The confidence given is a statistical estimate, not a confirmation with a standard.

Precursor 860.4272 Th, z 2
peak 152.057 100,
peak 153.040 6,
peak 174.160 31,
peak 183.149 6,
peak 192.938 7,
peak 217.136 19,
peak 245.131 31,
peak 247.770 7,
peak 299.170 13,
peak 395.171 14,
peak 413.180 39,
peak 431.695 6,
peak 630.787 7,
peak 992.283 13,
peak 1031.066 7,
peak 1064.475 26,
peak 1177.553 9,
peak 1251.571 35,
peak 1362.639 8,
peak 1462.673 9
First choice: IMLNALSDTEENIEK, 90%
PTMs: none | Formula: C72H122N18O28S | Calculated monoisotopic mass: 1718.8397 Da | Intensity explained: 27% | Cleavages seen: 4 of 14 | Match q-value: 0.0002 | From protein: Helicase ATP-binding domain-containing protein (drh-3, Q93413) | Position in protein: 1069-1083 | Precursor neutral mass: 1718.840 Da | Residues whose order the peaks leave open: I1-M2, N4-A5, S7-K15
Peaks accounted for:
| m/z | ion |
|---|---|
| 245.131 | b2 |
| 1064.475 | y9 |
| 217.136 | a2 |
| 299.170 | LNA internal |
| 1177.553 | y10 |
| 1362.639 | y12 |

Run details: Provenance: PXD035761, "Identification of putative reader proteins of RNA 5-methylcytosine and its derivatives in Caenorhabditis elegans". Sample from Caenorhabditis elegans. Experimental condition: material: whole worm lysate, RNA bait pulldown; time: gravid adult; medium: NGM plates with E. coli HB101. The protein sample was treated with trypsin for digestion. Note that the instrument was Q Exactive. These are deconvoluted peaks, so an ion of higher charge, the precursor included, can appear at its 1+ m/z.